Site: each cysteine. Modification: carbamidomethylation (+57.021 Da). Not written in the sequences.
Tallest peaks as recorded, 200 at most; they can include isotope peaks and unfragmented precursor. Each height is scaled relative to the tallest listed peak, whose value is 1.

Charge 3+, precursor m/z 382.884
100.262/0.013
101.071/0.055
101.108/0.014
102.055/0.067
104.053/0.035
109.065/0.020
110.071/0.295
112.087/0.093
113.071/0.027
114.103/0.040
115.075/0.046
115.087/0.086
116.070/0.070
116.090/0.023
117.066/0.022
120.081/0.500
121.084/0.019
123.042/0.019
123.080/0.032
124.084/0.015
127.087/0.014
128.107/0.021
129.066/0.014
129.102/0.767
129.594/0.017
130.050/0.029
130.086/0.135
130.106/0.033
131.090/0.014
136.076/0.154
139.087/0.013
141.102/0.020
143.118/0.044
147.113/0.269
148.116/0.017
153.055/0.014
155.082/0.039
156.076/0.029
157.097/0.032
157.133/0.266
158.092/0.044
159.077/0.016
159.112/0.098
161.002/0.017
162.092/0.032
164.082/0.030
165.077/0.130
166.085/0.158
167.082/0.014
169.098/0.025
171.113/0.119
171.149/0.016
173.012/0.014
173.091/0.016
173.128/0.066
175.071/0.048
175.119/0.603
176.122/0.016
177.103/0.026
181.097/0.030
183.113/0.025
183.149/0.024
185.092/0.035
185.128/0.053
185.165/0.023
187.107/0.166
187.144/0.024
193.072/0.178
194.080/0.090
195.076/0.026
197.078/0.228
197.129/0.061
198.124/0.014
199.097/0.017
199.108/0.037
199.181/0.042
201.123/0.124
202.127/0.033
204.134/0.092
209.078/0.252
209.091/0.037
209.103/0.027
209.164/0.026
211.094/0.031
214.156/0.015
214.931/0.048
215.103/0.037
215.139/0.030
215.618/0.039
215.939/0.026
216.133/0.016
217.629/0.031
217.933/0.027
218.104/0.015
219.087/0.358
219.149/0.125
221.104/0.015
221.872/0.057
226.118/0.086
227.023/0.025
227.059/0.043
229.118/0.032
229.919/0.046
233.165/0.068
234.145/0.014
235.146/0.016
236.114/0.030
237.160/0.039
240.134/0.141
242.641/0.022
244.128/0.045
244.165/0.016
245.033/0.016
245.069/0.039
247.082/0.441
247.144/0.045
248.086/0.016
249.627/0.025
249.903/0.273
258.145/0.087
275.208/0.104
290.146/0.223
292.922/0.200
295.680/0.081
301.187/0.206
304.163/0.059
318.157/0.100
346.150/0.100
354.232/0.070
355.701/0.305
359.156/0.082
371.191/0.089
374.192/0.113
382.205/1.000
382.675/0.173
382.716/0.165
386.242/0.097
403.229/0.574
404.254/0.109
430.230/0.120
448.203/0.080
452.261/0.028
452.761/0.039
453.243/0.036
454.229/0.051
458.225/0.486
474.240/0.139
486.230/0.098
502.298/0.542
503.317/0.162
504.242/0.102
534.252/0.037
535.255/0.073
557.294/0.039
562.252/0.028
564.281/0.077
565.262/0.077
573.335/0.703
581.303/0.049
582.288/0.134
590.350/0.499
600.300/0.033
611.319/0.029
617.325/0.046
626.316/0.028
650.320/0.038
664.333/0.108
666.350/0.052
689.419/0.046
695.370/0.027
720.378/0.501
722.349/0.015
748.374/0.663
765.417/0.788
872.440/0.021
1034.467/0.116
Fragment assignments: 147.113 = y(1) +K, 275.208 = y(2) +K, 404.254 = y(3) +E, 503.317 = y(4) +V, 590.350 = y(5) +S, 295.680 = y(5)²⁺, 689.419 = y(6) +V, 452.261 = y(8)²⁺ +DV, 244.128 = b(2) +DK, 359.156 = b(3) +D, 458.225 = b(4) +V, 557.294 = b(5) +V, 872.440 = b(8) +SVE, 129.102 = y(1)-H2O, 130.086 = y(1)-NH3, 129.594 = y(2)-NH3²⁺, 386.242 = y(3)-H2O, 226.118 = b(2)-H2O, 221.104 = b(4)-NH3²⁺, 626.316 = b(6)-H2O, 216.133 = a(2), 430.230 = a(4), 101.108 = imm(K), 102.055 = imm(E), 131.090 = y(1)-NH3 M+1, 148.116 = y(1) M+1
Assignment: DKDVVSVEKK
Conf.: firm
Mods: none; Bond coverage: 8 of 9; Neutral mass: 1145.630 Da; Order not fixed by the main ion series: D1-K2

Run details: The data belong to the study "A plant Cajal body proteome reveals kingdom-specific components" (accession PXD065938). The sample is from Nicotiana benthamiana. Recorded for this sample: material: leaf nuclear fractions and isolated Cajal bodies; extract: fluorescence-activated sorted nuclei and particles, crosslink reversed; method: label-free, Orbitrap Exploris 480, top20 HCD; pooled peak list. Peptides were produced with trypsin as the protease. Multiply charged fragments may be listed at their singly charged m/z, since the data were charge-deconvoluted.